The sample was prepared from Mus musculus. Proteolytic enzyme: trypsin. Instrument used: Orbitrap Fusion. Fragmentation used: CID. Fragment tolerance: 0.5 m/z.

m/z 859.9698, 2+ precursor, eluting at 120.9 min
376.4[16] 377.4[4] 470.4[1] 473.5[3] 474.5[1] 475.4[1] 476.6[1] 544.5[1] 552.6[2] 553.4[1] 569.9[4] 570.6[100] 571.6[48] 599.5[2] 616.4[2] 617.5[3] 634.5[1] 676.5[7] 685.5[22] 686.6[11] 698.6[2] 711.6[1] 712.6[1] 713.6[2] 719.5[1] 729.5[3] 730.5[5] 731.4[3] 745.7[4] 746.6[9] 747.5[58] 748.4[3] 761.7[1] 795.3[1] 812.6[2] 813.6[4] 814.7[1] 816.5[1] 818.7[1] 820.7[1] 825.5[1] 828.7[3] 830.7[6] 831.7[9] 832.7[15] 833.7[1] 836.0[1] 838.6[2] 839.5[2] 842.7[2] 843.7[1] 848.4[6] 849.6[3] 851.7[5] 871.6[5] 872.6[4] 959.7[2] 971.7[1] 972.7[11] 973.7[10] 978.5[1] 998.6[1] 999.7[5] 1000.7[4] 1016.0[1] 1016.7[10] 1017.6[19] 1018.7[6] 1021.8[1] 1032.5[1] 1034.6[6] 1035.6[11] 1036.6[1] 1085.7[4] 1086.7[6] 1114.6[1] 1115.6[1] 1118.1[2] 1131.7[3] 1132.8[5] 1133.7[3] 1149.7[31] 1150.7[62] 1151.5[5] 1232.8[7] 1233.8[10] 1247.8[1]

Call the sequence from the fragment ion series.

Precursor record: m/z 859.9698 | charge 2+ | neutral mass 1717.925 Da.

y ladder, starting at 19.018 for water plus a proton, read from the C-terminus:
y1 376.4: +357.4 = K(+229.16)
y2 473.5: +97.1 = P
y3 570.6: +97.1 = P
y4 685.5: +114.9 = D
y5 871.6: +186.1 = W
y6 972.7: +101.1 = T
y7 1085.7: +113.0 = L/I
y8 1232.8: +147.1 = F
Interval from the last y ion to the full peptide (MH+): 486.1 = a gap, perhaps E + K(+229.16)

For the b series, read from the N-terminus and start from a proton (1.007):
b 747.5: +746.5 = a gap of unknown composition
b 848.4: +100.9 = T
b 1034.6: +186.2 = W
b 1149.7: +115.1 = D
Spacing between the final b ion and MH+ minus water: 551.2 = a gap of unknown composition

Combined: [486.1]FLTWDPPK[TMT6plex]. These steps give only the mass of each gap. I and L are not distinguished.

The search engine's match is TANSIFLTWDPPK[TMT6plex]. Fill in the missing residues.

Gap 486.1 -> TANSI (486.244)
Total: 1717.924 Da calculated, 1717.925 Da from the precursor.

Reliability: 99%
Annotated peaks:
* 376.4 = y1
* 473.5 = y2
* 570.6 = y3
* 685.5 = y4
* 871.6 = y5
* 972.7 = y6
* 1085.7 = y7
* 1232.8 = y8
* 747.5 = b7
* 848.4 = b8
* 1034.6 = b9
* 1149.7 = b10
* 616.4 = b6-18
* 729.5 = b7-18
* 730.5 = b7-17
* 830.7 = b8-18
* 831.7 = b8-17
* 1016.7 = b9-18
* 1017.6 = b9-17
* 1131.7 = b10-18
* 1132.8 = b10-17
* 377.4 = y1 isotope
* 474.5 = y2 isotope
* 571.6 = y3 isotope
* 686.6 = y4 isotope
* 731.4 = b7-17 isotope
* 748.4 = b7 isotope
* 849.6 = b8 isotope
* 1018.7 = b9-17 isotope
* 1133.7 = b10-17 isotope